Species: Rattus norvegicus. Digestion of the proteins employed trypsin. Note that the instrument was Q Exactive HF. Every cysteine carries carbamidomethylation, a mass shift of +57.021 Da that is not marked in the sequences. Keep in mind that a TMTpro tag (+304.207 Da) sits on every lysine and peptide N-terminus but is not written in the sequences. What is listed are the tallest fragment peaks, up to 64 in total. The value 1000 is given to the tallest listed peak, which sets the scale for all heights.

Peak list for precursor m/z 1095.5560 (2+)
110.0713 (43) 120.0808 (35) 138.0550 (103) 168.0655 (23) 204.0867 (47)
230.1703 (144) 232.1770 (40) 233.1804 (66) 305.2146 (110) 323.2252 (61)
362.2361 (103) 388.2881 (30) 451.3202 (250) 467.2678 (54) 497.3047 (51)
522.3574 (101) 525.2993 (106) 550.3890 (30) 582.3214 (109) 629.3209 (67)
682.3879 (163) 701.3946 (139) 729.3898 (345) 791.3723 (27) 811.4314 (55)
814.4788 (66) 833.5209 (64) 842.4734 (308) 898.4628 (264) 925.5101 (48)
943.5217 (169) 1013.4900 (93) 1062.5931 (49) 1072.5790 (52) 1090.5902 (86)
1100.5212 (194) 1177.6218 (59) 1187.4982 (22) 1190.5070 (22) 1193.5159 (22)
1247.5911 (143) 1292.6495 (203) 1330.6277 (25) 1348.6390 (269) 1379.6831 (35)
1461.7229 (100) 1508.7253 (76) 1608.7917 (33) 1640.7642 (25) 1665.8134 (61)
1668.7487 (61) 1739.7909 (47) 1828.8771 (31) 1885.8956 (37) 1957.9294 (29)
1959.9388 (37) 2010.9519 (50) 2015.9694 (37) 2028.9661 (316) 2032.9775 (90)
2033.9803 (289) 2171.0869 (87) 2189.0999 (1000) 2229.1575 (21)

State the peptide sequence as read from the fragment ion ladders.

Charge 2+ and m/z 1095.5560 put the neutral mass of the precursor at 2189.097 Da.

The y-ion series, read from the C-terminus, with a start of 19.018 (water plus a proton):
y1 451.3202: +432.3024 = K(+304.21)
y2 522.3574: +71.0372 = A
y3 682.3879: +160.0305 = C(+57.02)
y4 811.4314: +129.0435 = E
y5 898.4628: +87.0314 = S
y6 1013.4900: +115.0272 = D
y7 1100.5212: +87.0312 = S
y8 1247.5911: +147.0699 = F
y9 1348.6390: +101.0479 = T
y10 1461.7229: +113.0839 = L/I
y11 1608.7917: +147.0688 = F
y12 1665.8134: +57.0217 = G
y13 1828.8771: +163.0637 = Y
Mass difference, last y ion to MH+: 361.23 = G with the terminal +304.21

b ladder, read from the N-terminal end, beginning with a proton (1.007):
b1 362.2361: +361.2288 = G with the terminal +304.21
b2 525.2993: +163.0632 = Y
b3 582.3214: +57.0221 = G
b4 729.3898: +147.0684 = F
b5 842.4734: +113.0836 = L/I
b6 943.5217: +101.0483 = T
b7 1090.5902: +147.0685 = F
b8 1177.6218: +87.0316 = S
b9 1292.6495: +115.0277 = D
b10 1379.6831: +87.0336 = S
b11 1508.7253: +129.0422 = E
b12 1668.7487: +160.0234 = C(+57.02)
b13 1739.7909: +71.0422 = A
Step from the final b ion to the whole peptide (MH+ - H2O): 432.30 = K(+304.21)

Peptide match GYGFITFSDSECAK; calc. mass 2189.096 Da. The mass differences alone cannot distinguish L from I.

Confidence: 0.99
Annotation: 120.0808: immonium F, 305.2146: intact tag, 362.2361: b1, 451.3202: y1, 497.3047: a2, 522.3574: y2, 525.2993: b2, 582.3214: b3, 682.3879: y3, 701.3946: a4, 729.3898: b4, 811.4314: y4, 814.4788: a5, 842.4734: b5, 898.4628: y5, 925.5101: b6-H2O, 943.5217: b6, 1013.4900: y6, 1062.5931: a7, 1072.5790: b7-H2O, 1090.5902: b7, 1100.5212: y7, 1177.6218: b8, 1247.5911: y8, 1292.6495: b9, 1330.6277: y9-H2O, 1348.6390: y9, 1379.6831: b10, 1461.7229: y10, 1508.7253: b11, 1608.7917: y11, 1640.7642: a12, 1665.8134: y12, 1668.7487: b12, 1739.7909: b13, 1828.8771: y13